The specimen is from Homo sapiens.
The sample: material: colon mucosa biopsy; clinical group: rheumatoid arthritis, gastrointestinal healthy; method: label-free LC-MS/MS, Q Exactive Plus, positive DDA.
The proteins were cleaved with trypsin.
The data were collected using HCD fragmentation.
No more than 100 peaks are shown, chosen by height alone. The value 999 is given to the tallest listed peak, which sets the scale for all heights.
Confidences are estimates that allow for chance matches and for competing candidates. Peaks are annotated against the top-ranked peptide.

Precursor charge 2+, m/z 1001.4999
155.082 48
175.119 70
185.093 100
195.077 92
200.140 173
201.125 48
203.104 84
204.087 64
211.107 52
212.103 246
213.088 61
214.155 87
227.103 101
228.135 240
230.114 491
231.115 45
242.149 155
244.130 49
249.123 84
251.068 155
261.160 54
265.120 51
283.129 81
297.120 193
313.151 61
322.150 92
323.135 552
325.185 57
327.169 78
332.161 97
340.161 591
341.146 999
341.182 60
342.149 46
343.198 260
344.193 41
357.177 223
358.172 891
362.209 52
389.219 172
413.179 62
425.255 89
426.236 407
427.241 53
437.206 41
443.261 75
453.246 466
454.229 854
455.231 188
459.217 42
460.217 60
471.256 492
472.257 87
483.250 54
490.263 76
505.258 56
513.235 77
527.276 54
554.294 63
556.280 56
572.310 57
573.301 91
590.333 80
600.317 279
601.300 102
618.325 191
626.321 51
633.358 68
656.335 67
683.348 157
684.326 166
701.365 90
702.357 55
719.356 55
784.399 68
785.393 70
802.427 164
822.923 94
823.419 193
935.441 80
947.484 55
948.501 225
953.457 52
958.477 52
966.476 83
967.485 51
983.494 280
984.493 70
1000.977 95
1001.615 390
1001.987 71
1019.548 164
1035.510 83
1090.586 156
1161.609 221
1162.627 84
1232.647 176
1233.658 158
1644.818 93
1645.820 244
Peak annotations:
ion	m/z
y4	505.258
y5	633.358
y8	948.501
y9	1019.548
y10	1090.586
y11	1161.609
y12	1232.647
y15	1644.818
y15^2+	822.923
b2	228.135
b3	357.177
b4	454.229
y11-H2O^2+	572.310
y13-NH3^2+	701.365
b2-NH3	211.107
b4-NH3	437.206
a2	200.140
a4	426.236
int(AAS-H2O)	212.103
int(AAS)	230.114
int(PEW)	413.179
int(AAS) 13C	231.115
a4 13C	427.241
b4 13C	455.231
y15^2+ 13C	823.419
y12 13C	1233.658
y15 13C	1645.820
ID: NLEPEWAAAASEVKEQTK as its M+1 isotope
Chance of being right: 90%
Next best: none found
Modifications: none; Formula: C87H137N23O31; Monoisotopic mass: 1999.9851 Da; Share of listed intensity explained: 33%; Bond coverage: 10 of 17; Source protein: Protein disulfide-isomerase A6 (PDIA6, Q15084); Residues: 195-212; Measured neutral mass: 2000.985 Da (M+1 peak); Order not shown by the fragments: N1-L2, E5-W6, S11-V13, E15-K18